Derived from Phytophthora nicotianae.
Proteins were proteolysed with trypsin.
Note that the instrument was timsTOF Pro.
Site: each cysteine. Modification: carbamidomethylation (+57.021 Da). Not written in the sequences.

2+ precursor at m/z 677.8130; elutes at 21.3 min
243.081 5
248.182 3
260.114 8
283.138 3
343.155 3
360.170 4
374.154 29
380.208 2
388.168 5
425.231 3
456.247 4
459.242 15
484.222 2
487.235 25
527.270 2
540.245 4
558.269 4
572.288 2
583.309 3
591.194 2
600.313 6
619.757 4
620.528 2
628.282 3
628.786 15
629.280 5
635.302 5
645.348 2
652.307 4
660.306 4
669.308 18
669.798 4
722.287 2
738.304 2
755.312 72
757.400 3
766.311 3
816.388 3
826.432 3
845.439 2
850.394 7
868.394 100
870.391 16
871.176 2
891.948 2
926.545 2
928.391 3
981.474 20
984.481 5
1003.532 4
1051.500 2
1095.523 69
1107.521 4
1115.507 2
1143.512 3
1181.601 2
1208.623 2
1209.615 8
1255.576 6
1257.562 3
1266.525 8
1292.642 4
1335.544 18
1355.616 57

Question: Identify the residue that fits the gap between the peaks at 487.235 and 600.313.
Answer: The gap comes to 113.078. The residue that fits is leucine or isoleucine (L/I), residue mass 113.084.

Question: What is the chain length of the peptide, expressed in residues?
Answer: The peptide has 11 residues.

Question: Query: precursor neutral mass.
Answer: 1353.611 Da. Working: subtract the proton mass 1.00728 from the m/z, then multiply by 2.

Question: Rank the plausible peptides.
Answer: VCNIISECMTK
How sure: very strong, 99%

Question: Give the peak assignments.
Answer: 374.154 (b3); 388.168 (int. CNI); 459.242 (a4); 487.235 (b4); 600.313 (b5); 619.757 (y10-NH3 2+); 628.282 (y10 2+); 669.308 (prec-NH3 2+); 755.312 (y6); 816.388 (b7); 850.394 (y7-H2O); 868.394 (y7); 981.474 (y8); 1095.523 (y9)